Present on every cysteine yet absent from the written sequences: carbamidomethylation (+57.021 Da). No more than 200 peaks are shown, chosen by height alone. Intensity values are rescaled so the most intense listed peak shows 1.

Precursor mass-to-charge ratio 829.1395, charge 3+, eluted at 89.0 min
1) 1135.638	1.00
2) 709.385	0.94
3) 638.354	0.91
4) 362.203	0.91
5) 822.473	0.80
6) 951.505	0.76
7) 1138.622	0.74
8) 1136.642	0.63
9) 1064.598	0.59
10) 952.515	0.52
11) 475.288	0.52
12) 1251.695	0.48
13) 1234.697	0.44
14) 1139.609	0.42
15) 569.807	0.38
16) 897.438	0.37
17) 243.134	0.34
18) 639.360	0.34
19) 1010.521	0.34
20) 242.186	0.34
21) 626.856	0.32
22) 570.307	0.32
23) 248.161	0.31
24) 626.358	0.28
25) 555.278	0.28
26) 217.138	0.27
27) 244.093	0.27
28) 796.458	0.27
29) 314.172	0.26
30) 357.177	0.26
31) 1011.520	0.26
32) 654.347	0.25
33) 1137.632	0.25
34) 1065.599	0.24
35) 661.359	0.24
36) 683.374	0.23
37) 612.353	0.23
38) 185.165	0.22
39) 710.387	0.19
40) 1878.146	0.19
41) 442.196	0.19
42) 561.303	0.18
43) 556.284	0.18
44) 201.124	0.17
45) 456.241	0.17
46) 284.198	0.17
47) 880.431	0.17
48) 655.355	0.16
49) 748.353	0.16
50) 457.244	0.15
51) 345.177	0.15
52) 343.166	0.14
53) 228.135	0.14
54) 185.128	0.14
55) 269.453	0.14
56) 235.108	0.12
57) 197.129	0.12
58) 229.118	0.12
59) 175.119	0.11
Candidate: LKPTNELVENLVAIELAYINTK
Estimated confidence: 0.99
PTMs: none
Formula: C113H189N27O35
Explained intensity: 80%
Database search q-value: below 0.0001
Stretches of unproven order: L1-K2, P3-E6, V8-N10, T21-K22
Peak labels:
m/z 185.128: int. AI
m/z 201.124: int. VE-CO
m/z 228.135: int. NL
m/z 229.118: int. VE
m/z 235.108: int. AY
m/z 242.186: b2
m/z 243.134: int. EL
m/z 244.093: int. NE
m/z 248.161: y2
m/z 284.198: int. LVA
m/z 314.172: int. AIE
m/z 345.177: y3-NH3
m/z 357.177: int. NEL
m/z 362.203: y3
m/z 442.196: int. PTNE
m/z 475.288: y4
m/z 555.278: int. PTNEL
m/z 556.284: int. PTNEL+i
m/z 561.303: b10-NH3^2
m/z 569.807: b10^2
m/z 570.307: b10^2+i
m/z 626.358: b11^2
m/z 626.856: b11^2+i
m/z 638.354: y5
m/z 639.360: y5+i
m/z 654.347: int. PTNELV
m/z 655.355: int. PTNELV+i
m/z 683.374: b6
m/z 709.385: y6
m/z 710.387: y6+i
m/z 796.458: b7
m/z 822.473: y7
m/z 951.505: y8
m/z 952.515: y8+i
m/z 1064.598: y9
m/z 1065.599: y9+i
m/z 1135.638: y10
m/z 1136.642: y10+i
m/z 1138.622: b10
m/z 1234.697: y11
m/z 1251.695: b11

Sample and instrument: Proteolysis: trypsin. Fragmented by HCD.